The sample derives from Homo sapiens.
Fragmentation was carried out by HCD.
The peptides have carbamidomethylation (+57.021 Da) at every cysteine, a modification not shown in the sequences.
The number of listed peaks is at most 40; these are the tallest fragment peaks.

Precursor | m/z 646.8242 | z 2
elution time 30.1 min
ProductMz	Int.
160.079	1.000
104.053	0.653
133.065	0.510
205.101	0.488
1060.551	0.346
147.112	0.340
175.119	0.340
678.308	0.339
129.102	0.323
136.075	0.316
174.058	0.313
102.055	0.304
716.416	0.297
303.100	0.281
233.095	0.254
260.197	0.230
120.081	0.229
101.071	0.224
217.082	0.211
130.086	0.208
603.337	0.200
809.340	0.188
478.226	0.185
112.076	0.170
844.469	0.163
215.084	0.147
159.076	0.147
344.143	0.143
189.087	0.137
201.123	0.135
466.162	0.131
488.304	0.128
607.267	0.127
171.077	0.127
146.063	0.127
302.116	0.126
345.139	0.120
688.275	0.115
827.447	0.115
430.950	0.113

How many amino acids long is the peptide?
The peptide is 11 residues long.

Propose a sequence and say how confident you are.
MTSEQLDDILK (99%)

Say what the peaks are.
  101.071 immonium Q
  102.055 immonium E
  104.053 immonium M
  129.102 y1-H2O
  130.086 y1-NH3
  147.112 y1
  205.101 a2
  215.084 b2-H2O
  233.095 b2
  260.197 y2
  302.116 b3-H2O
  344.143 internal LDD
  345.139 internal SEQ
  488.304 y4
  603.337 y5
  716.416 y6
  827.447 y7-NH3
  844.469 y7
  1060.551 y9